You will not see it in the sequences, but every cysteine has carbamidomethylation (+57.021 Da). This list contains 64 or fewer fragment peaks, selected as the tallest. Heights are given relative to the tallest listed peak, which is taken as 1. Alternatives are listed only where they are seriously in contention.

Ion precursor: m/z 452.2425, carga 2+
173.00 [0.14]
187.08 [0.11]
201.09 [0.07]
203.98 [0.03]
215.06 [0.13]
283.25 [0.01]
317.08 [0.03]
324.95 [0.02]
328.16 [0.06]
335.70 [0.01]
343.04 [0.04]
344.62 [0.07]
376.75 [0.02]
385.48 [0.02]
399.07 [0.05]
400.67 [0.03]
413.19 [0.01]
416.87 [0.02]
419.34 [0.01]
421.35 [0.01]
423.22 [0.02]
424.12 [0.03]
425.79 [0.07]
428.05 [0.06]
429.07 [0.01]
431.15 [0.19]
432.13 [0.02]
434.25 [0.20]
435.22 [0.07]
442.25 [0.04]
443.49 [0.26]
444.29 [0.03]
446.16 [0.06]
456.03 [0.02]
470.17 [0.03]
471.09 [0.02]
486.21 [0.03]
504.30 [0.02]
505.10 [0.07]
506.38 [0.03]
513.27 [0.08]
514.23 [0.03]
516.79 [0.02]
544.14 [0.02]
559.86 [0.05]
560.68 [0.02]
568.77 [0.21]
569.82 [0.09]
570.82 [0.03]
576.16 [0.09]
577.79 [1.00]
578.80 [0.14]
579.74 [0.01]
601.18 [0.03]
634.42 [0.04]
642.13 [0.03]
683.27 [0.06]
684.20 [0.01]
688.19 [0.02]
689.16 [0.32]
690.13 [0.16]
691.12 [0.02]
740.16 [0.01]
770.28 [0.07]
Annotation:
| m/z | ion |
|---|---|
| 434.25 | y4 |
| 505.10 | y5 +A |
| 576.16 | y6 +A |
| 689.16 | y7 +L |
| 215.06 | b2 +TL |
| 328.16 | b3 +L |
| 399.07 | b4 +A |
| 470.17 | b5 +A |
| 770.28 | b8 +GDK |
| 187.08 | a2 |
| 435.22 | y4 isotope |
| 690.13 | y7 isotope |
Shortlist: {"TLLAAGDKD": "99%"}
Theoretical neutral mass: 902.4709 Da | Precursor mass error: -0.5 ppm | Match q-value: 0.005 | Precursor neutral mass: 902.470 Da | Termini: one end was not made by the enzyme | Stretches of unproven order: T1-L2, G6-K8

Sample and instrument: Protease for the digest: trypsin. Ion dissociation was performed by CID. Expect fragment mass errors of up to 0.5 m/z.